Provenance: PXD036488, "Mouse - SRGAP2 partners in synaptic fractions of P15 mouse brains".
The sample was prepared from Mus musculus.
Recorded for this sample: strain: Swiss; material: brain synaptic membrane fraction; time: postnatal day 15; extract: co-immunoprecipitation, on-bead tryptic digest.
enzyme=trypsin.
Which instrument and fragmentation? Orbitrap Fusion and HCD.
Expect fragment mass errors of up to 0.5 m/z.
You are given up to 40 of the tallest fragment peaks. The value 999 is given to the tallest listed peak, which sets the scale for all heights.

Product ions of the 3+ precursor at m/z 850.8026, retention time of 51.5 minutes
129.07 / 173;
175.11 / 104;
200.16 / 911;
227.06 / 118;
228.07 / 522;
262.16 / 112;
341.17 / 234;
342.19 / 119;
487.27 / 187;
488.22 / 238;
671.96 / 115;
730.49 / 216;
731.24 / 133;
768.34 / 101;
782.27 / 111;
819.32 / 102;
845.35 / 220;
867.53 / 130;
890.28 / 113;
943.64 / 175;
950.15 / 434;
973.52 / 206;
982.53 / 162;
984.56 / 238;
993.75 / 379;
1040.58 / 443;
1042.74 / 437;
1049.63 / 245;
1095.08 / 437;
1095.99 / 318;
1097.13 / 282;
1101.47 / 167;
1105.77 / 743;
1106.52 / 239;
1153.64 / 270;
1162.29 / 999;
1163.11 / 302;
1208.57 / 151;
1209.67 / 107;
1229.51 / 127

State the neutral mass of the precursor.
Subtract 1.00728 from the m/z and multiply the result by 3: 2549.386 Da.

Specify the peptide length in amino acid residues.
21 residues long.

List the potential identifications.
NIILEERIQVLQQQNEDLKAR (confident)

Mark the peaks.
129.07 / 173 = unknown;
175.11 / 104 = y1+;
200.16 / 911 = a2+;
227.06 / 118 = unknown;
228.07 / 522 = b2+;
262.16 / 112 = unknown;
341.17 / 234 = b3+;
342.19 / 119 = unknown;
487.27 / 187 = y4+;
488.22 / 238 = unknown;
671.96 / 115 = y11++;
730.49 / 216 = unknown;
731.24 / 133 = unknown;
768.34 / 101 = unknown;
782.27 / 111 = unknown;
819.32 / 102 = unknown;
845.35 / 220 = y7+;
867.53 / 130 = unknown;
890.28 / 113 = unknown;
943.64 / 175 = unknown;
950.15 / 434 = unknown;
973.52 / 206 = y8+;
982.53 / 162 = unknown;
984.56 / 238 = y16++;
993.75 / 379 = unknown;
1040.58 / 443 = unknown;
1042.74 / 437 = unknown;
1049.63 / 245 = unknown;
1095.08 / 437 = unknown;
1095.99 / 318 = unknown;
1097.13 / 282 = unknown;
1101.47 / 167 = y9+;
1105.77 / 743 = y18++;
1106.52 / 239 = unknown;
1153.64 / 270 = unknown;
1162.29 / 999 = y19++;
1163.11 / 302 = unknown;
1208.57 / 151 = b10+;
1209.67 / 107 = b10+ isotope;
1229.51 / 127 = y10+

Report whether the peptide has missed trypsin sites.
The number of missed sites is 2: after R7 and K19.

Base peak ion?
Peak m/z 1162.29 -> y19++: the last 19 residues (ILEERIQVLQQQNEDLKAR), charge 2+.